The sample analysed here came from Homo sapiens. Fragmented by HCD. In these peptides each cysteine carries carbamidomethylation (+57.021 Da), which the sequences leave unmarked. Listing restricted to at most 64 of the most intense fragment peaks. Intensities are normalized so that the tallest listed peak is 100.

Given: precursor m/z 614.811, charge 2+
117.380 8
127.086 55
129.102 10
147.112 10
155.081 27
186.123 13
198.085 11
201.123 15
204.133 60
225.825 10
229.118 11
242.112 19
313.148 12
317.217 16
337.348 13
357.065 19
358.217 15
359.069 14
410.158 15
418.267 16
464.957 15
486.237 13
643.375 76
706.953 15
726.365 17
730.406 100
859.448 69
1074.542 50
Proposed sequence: GPSQESPQTLGK - 99%
Mods: none
Elemental formula: C51H85N15O20
Explained intensity: 74%
Protein match: DNA-binding protein REPIN1 (REPIN1, Q9BWE0)
Residues: 22-33
Residues whose order the peaks leave open: G1-P2, P7-Q8
Fragment matches: y7 (730.406); y6 (643.375); y8 (859.448); y2 (204.133); a2 (127.086); y10 (1074.542); b2 (155.081); b3 (242.112); y3 (317.217); y4 (418.267); y2-H2O (186.123); internal-PSQ (313.148); y1-H2O (129.102); y1 (147.112)